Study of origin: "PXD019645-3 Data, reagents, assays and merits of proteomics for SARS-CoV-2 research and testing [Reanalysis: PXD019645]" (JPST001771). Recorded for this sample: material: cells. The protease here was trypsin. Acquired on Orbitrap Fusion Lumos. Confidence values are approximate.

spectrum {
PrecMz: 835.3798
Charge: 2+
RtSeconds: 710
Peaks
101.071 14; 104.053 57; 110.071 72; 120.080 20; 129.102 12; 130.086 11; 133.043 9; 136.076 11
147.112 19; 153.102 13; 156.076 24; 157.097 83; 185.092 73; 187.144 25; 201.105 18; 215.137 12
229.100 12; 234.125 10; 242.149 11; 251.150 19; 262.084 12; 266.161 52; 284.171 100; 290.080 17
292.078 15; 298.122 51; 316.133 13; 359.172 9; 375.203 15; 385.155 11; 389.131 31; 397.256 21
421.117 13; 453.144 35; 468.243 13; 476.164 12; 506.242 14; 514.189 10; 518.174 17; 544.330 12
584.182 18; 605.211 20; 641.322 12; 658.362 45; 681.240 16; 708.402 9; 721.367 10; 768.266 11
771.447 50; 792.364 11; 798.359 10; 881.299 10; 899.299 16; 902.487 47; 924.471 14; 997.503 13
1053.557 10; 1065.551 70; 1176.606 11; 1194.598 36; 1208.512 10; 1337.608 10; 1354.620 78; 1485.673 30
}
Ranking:
  SPMC[+57.0215]EYMINFIHK (99%)
Formula: C74H112N18O20S3
Precursor error: -0.7 ppm
Backbone bonds with an ion: 11 of 12
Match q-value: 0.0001
Annotation: 147.112 (y1+) | 284.171 (y2+) | 397.256 (y3+) | 544.330 (y4+) | 658.362 (y5+) | 771.447 (y6+) | 902.487 (y7+) | 1065.551 (y8+) | 1194.598 (y9+) | 1354.620 (y10+) | 1485.673 (y11+) | 185.092 (b2+) | 316.133 (b3+) | 476.164 (b4+) | 605.211 (b5+) | 768.266 (b6+) | 899.299 (b7+) | 129.102 (y1-H2O+) | 130.086 (y1-NH3+) | 266.161 (y2-H2O+) | 1176.606 (y9-H2O+) | 1337.608 (y10-NH3+) | 298.122 (b3-H2O+) | 881.299 (b7-H2O+) | 157.097 (a2+) | 201.105 (int. PM-CO) | 229.100 (int. PM) | 251.150 (int. IH) | 262.084 (int. C[+57.0215]E-CO) | 290.080 (int. C[+57.0215]E) | 292.078 (int. MC[+57.0215]) | 359.172 (int. MIN) | 375.203 (int. INF) | 389.131 (int. PMC[+57.0215]) | 421.117 (int. MC[+57.0215]E) | 453.144 (int. C[+57.0215]EY) | 506.242 (int. MINF) | 518.174 (int. PMC[+57.0215]E) | 584.182 (int. MC[+57.0215]EY) | 681.240 (int. PMC[+57.0215]EY) | 104.053 (Imm-M) | 110.071 (Imm-H) | 120.080 (Imm-F) | 133.043 (Imm-C(cam)) | 136.076 (Imm-Y)